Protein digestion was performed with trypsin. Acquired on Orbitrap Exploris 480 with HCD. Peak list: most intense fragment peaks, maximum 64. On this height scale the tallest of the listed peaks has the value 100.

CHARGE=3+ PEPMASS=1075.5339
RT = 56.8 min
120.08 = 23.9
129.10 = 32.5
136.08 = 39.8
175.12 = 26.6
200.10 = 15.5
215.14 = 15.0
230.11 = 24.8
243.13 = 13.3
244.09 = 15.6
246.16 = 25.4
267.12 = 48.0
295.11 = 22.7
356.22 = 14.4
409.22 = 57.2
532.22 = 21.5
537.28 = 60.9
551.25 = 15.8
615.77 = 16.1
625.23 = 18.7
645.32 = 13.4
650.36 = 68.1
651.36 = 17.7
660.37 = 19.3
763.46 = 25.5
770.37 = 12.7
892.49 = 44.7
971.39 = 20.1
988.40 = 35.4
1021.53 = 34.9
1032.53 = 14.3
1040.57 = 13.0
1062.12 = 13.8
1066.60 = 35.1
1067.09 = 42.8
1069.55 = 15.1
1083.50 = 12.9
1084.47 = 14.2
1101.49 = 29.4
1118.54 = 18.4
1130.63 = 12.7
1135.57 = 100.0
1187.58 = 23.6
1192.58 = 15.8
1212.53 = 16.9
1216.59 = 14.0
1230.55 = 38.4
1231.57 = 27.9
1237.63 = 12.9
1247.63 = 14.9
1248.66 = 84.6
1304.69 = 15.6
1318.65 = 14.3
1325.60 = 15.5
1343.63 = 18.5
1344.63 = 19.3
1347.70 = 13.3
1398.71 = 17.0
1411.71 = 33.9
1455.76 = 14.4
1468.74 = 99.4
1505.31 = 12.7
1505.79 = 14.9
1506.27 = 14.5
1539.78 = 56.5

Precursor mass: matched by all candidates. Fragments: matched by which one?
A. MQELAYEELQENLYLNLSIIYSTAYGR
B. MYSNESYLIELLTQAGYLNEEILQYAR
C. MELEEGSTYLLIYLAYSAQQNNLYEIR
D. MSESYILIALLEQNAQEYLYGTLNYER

Chosen: B (MYSNESYLIELLTQAGYLNEEILQYAR).

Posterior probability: 0.99
Fragment annotation: 136.08 -> Imm-Y, 175.12 -> y1, 200.10 -> QA internal, 215.14 -> LT internal, 230.11 -> TQ internal, 243.13 -> IE internal, 244.09 -> NE internal, 246.16 -> y2, 267.12 -> a2, 295.11 -> b2, 356.22 -> LIE internal, 409.22 -> y3, 537.28 -> y4, 625.23 -> b5, 650.36 -> y5, 763.46 -> y6, 892.49 -> y7, 971.39 -> b8-NH3, 988.40 -> b8, 1021.53 -> y8, 1084.47 -> b9-NH3, 1101.49 -> b9, 1118.54 -> y9-NH3, 1135.57 -> y9, 1212.53 -> b10-H2O, 1230.55 -> b10, 1248.66 -> y10, 1325.60 -> b11-H2O, 1343.63 -> b11, 1344.63 -> b11 iso1, 1411.71 -> y11, 1468.74 -> y12, 1539.78 -> y13